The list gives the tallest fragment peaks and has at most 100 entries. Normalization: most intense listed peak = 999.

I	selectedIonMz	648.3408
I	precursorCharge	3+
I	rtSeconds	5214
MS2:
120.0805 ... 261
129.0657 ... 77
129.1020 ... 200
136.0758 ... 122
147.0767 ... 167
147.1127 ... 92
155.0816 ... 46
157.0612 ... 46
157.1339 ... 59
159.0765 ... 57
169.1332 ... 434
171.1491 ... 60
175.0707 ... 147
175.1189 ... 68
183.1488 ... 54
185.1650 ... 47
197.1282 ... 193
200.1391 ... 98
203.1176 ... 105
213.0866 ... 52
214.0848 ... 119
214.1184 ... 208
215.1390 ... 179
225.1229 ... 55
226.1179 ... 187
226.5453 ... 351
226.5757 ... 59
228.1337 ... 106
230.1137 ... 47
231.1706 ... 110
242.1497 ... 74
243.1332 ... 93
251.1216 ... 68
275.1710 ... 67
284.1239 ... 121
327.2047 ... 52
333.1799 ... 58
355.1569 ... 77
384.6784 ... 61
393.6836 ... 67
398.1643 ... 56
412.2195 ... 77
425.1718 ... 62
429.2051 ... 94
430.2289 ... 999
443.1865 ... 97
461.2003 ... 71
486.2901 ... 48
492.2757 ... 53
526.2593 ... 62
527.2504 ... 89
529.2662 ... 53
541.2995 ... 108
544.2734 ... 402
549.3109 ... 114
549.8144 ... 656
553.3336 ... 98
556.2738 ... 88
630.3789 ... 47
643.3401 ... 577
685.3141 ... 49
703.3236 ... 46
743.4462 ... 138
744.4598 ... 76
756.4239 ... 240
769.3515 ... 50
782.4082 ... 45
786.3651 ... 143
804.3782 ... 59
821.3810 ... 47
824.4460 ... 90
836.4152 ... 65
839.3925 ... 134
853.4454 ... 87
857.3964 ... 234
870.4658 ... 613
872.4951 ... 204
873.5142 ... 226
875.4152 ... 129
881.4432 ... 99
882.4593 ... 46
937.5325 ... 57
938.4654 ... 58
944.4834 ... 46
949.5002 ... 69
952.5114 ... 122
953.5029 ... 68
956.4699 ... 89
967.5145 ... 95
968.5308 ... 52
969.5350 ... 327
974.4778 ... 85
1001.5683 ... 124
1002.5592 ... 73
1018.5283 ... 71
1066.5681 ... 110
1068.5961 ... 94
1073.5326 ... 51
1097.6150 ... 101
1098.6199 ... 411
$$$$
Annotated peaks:
m/z 430.2289: y(4)
m/z 870.4658: y(8)
m/z 643.3401: y(6)
m/z 544.2734: y(5)
m/z 969.5350: y(9)
m/z 756.4239: y(7)
m/z 857.3964: b(10)-H2O
m/z 214.1184: int(VN)
m/z 129.1020: y(1)-H2O
m/z 215.1390: int(LE-CO)
m/z 147.0767: a(2)
m/z 175.0707: b(2)
m/z 786.3651: b(9)-H2O
m/z 875.4152: b(10)
m/z 952.5114: y(9)-NH3
m/z 284.1239: int(PGE)
m/z 214.0848: b(3)-H2O
m/z 228.1337: int(NL)
m/z 200.1391: int(NL-CO)
m/z 443.1865: b(6)-H2O
m/z 1068.5961: y(10)
m/z 243.1332: int(LE)
m/z 147.1127: y(1)
m/z 527.2504: y(5)-NH3
m/z 956.4699: b(11)-H2O
m/z 556.2738: b(7)-H2O
m/z 853.4454: y(8)-NH3
m/z 974.4778: b(11)
m/z 129.0657: int(GA)
m/z 412.2195: y(4)-H2O
m/z 242.1497: int(GAL)
m/z 461.2003: b(6)
m/z 526.2593: y(5)-H2O
m/z 804.3782: b(9)
m/z 333.1799: y(3)
m/z 159.0765: int(GT)
m/z 398.1643: int(NPGE)
m/z 225.1229: int(LE-H2O)
m/z 327.2047: int(VNL)
m/z 1073.5326: b(12)
m/z 685.3141: b(8)-H2O
m/z 230.1137: int(TGA)
m/z 703.3236: b(8)
m/z 155.0816: int(PG)
m/z 157.0612: b(2)-H2O
Likeliest peptide: SSGTGALETAVVNLVNPGEK (very strong)
Precursor mass error: -0.1 ppm; Explained intensity: 52%; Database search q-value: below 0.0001; Taxon: Fervidobacterium pennivorans; Observed mass: 1942.001 Da; Peptide ends: one end was not made by the enzyme; Stretches of unproven order: G3-A6, L7-E8, G18-E19

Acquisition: organism=Fervidobacterium pennivorans DSM 9078. The sample: strain: DSM 9078; genome: CP003260. Enzymatic digestion was performed using trypsin. Spectra were acquired on Orbitrap Exploris 480.